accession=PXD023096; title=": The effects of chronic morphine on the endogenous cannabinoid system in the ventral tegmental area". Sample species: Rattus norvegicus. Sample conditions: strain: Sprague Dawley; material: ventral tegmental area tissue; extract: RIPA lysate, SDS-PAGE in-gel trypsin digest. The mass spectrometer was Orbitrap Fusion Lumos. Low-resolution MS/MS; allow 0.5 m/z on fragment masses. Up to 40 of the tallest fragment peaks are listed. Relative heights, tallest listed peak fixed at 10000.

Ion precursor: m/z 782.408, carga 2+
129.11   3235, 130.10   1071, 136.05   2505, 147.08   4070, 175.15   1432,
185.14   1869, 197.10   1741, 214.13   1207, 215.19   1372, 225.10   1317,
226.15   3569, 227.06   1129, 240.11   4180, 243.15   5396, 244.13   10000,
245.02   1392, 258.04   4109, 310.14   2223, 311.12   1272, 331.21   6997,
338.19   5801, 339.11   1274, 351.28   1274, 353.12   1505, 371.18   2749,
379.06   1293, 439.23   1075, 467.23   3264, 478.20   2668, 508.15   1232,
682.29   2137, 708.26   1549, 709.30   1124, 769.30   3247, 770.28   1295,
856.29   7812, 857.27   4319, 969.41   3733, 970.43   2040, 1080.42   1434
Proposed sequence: (-17.03)-QIIEQLSSGFFSPK, 0.99
Mods: ammonia loss on the N-terminus | Elemental formula: C73H110N16O22 | Bond coverage: 11 of 13 | From protein: Glycogen phosphorylase, muscle form (Pygm, P09812) | Species: Rattus norvegicus | Order taken from the database: Q1-I2, G9-F10
Fragment assignments: 147.08 is y1; 244.13 is y2; 331.21 is y3; 478.20 is y4; 682.29 is y6; 769.30 is y7; 856.29 is y8; 969.41 is y9; 225.10 is b2; 338.19 is b3; 467.23 is b4; 708.26 is b6; 129.11 is y1-H2O; 226.15 is y2-H2O; 1080.42 is y10-NH3; 197.10 is a2; 310.14 is a3; 439.23 is a4; 770.28 is y7 isotope; 857.27 is y8 isotope; 970.43 is y9 isotope